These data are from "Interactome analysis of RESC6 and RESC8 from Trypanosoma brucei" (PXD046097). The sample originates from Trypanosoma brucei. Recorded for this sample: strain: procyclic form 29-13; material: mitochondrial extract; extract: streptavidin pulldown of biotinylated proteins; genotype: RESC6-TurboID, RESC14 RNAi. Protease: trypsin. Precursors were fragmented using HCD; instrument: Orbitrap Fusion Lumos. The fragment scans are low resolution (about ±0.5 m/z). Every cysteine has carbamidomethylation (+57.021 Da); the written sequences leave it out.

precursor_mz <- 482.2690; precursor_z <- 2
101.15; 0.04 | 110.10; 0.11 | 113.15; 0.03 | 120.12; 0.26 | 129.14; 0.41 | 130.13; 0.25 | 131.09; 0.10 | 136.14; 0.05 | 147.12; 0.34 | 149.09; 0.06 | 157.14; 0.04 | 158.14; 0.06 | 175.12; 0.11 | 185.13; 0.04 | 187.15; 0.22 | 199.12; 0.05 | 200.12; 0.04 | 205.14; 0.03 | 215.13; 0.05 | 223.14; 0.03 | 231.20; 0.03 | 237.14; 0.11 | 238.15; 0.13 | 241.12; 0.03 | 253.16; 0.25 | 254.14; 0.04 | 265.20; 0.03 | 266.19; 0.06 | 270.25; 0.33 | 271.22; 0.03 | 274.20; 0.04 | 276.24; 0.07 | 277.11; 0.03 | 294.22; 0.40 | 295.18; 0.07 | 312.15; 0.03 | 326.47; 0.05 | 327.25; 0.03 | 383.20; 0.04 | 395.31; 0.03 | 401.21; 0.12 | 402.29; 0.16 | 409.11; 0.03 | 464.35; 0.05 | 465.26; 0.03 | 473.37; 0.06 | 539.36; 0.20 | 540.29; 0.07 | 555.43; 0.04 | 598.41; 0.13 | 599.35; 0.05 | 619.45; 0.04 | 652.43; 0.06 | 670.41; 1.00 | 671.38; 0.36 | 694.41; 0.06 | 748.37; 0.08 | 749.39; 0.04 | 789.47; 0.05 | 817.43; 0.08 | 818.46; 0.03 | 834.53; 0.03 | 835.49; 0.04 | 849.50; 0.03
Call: LRPTSDFK [secure]
Molecular formula: C43H70N12O13 | Monoisotopic mass: 962.5185 Da | Bonds covered: 4 of 7 | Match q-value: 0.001 | Source protein: Small ribosomal subunit protein mS41 (Tb10.26.0750, Q389L3) | Protein positions: 68-75
Marked peaks:
101.15; 0.04 = ? | 110.10; 0.11 = ? | 113.15; 0.03 = ? | 120.12; 0.26 = immonium F | 129.14; 0.41 = y1-H2O | 130.13; 0.25 = ? | 131.09; 0.10 = ? | 136.14; 0.05 = ? | 147.12; 0.34 = y1 | 149.09; 0.06 = ? | 157.14; 0.04 = ? | 158.14; 0.06 = ? | 175.12; 0.11 = ? | 185.13; 0.04 = ? | 187.15; 0.22 = ? | 199.12; 0.05 = ? | 200.12; 0.04 = ? | 205.14; 0.03 = ? | 215.13; 0.05 = ? | 223.14; 0.03 = ? | 231.20; 0.03 = ? | 237.14; 0.11 = ? | 238.15; 0.13 = ? | 241.12; 0.03 = ? | 253.16; 0.25 = b2-NH3 | 254.14; 0.04 = ? | 265.20; 0.03 = ? | 266.19; 0.06 = ? | 270.25; 0.33 = b2 | 271.22; 0.03 = ? | 274.20; 0.04 = ? | 276.24; 0.07 = y2-H2O | 277.11; 0.03 = ? | 294.22; 0.40 = y2 | 295.18; 0.07 = ? | 312.15; 0.03 = ? | 326.47; 0.05 = ? | 327.25; 0.03 = ? | 383.20; 0.04 = ? | 395.31; 0.03 = ? | 401.21; 0.12 = ? | 402.29; 0.16 = ? | 409.11; 0.03 = ? | 464.35; 0.05 = ? | 465.26; 0.03 = ? | 473.37; 0.06 = ? | 539.36; 0.20 = ? | 540.29; 0.07 = ? | 555.43; 0.04 = b5 | 598.41; 0.13 = ? | 599.35; 0.05 = ? | 619.45; 0.04 = ? | 652.43; 0.06 = b6-H2O | 670.41; 1.00 = b6 | 671.38; 0.36 = b6 isotope | 694.41; 0.06 = y6 | 748.37; 0.08 = ? | 749.39; 0.04 = ? | 789.47; 0.05 = a7 | 817.43; 0.08 = b7 | 818.46; 0.03 = b7 isotope | 834.53; 0.03 = ? | 835.49; 0.04 = ? | 849.50; 0.03 = ?